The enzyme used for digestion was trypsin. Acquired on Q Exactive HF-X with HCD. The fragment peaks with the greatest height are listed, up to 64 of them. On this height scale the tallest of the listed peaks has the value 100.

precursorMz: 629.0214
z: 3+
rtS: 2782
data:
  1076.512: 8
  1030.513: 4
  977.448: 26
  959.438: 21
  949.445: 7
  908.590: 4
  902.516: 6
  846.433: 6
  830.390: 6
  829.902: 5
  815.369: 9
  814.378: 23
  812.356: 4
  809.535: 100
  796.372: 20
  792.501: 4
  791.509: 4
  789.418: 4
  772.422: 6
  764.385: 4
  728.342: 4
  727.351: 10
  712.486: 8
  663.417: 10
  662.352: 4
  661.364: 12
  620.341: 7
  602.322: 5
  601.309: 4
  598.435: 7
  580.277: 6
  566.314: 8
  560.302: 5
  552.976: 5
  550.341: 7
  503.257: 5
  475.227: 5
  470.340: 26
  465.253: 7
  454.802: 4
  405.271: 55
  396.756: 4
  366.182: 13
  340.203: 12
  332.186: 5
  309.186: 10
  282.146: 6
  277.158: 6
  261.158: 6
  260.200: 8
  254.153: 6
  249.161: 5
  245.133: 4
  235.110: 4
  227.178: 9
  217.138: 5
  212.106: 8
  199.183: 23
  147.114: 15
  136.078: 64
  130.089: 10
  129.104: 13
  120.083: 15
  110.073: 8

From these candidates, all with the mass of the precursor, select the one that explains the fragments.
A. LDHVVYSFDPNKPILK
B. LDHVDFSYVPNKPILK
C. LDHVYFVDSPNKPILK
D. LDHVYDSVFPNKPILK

B, peptide LDHVDFSYVPNKPILK.

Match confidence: confident, 99%
Ion assignments: 147.114 -> y(1); 260.200 -> y(2); 470.340 -> y(4); 598.435 -> y(5); 712.486 -> y(6); 809.535 -> y(7); 405.271 -> y(7) 2+; 454.802 -> y(8) 2+; 366.182 -> b(3); 465.253 -> b(4); 580.277 -> b(5); 727.351 -> b(6); 814.378 -> b(7); 977.448 -> b(8); 1076.512 -> b(9); 129.104 -> y(1)-H2O; 130.089 -> y(1)-NH3; 792.501 -> y(7)-NH3; 396.756 -> y(7)-NH3 2+; 796.372 -> b(7)-H2O; 959.438 -> b(8)-H2O; 199.183 -> internal-IL-CO; 212.106 -> internal-PN; 227.178 -> internal-IL; 235.110 -> internal-FS; 340.203 -> internal-PNK; 550.341 -> internal-PNKPI; 110.073 -> immonium H; 120.083 -> immonium F; 136.078 -> immonium Y